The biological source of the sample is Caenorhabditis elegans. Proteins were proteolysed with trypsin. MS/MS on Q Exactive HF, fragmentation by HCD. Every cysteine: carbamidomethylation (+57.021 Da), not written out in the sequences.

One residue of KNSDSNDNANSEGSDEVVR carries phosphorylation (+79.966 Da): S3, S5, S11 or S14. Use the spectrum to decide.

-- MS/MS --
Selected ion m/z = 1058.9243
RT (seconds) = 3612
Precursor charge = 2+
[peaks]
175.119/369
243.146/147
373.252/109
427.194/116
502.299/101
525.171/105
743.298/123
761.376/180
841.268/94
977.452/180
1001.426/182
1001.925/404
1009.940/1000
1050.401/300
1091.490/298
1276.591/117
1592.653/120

Supporting ion data: b(4) at 525.171 and y(15) at 1592.653. Fit: S3, not S5. Modification at S3 explains y(9) at 977.452, y(10) at 1091.490 and y(15) at 1592.653; modification at S11 does not. Evidence: y(7) at 761.376, y(9) at 977.452 and y(10) at 1091.490. Fits S3. Does not fit S14. site: S3 | peptide: KNS[Phospho]DSNDNANSEGSDEVVR.

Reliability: probable
Not ruled out: KNSDS[Phospho]NDNANSEGSDEVVR [outside chance]
Peak annotations (top candidate): 175.119 y(1), 243.146 b(2), 373.252 y(3), 427.194 b(4)-H3PO4, 502.299 y(4), 525.171 b(4), 743.298 b(7)-H3PO4, 761.376 y(7), 841.268 b(7), 977.452 y(9), 1009.940 precursor-H3PO4^2, 1050.401 precursor-NH3^2, 1091.490 y(10), 1276.591 y(12), 1592.653 y(15)